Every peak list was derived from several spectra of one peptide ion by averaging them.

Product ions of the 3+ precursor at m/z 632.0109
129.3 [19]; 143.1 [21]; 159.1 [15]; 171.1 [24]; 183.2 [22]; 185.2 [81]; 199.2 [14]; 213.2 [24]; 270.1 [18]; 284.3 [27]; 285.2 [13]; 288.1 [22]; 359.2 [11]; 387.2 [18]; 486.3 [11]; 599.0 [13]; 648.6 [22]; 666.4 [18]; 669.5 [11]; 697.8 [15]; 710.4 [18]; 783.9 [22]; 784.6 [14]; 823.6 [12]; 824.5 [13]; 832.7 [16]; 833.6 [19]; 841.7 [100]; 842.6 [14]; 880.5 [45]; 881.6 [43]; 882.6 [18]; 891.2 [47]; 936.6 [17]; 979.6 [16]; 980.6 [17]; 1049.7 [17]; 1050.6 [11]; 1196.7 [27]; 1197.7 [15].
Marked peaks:
| m/z | ion |
|---|---|
| 284.3 | y2 |
| 666.4 | y6 |
| 936.6 | y8 |
| 1049.7 | y9 |
| 1196.7 | y10 |
| 599.0 | y10(2+) |
| 648.6 | y11(2+) |
| 697.8 | y12(2+) |
| 783.9 | y14(2+) |
| 841.7 | y15(2+) |
| 891.2 | y16(2+) |
| 213.2 | b2 |
| 832.7 | y15-H2O(2+) |
| 185.2 | a2 |
| 1050.6 | y9 13C |
| 1197.7 | y10 13C |
Peptide matches: {"IVDGDVVFLNRPPSTHK": "99%"}
Elemental formula: C85H136N24O25
Explained intensity: 51%
Residues the ladder does not order: G4-D5, N10-R11, P12-T15, H16-K17

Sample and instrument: Sampled organism(s): Zea mays. Method used for fragmentation: HCD. MS2 resolution: low (0.5 m/z tolerance).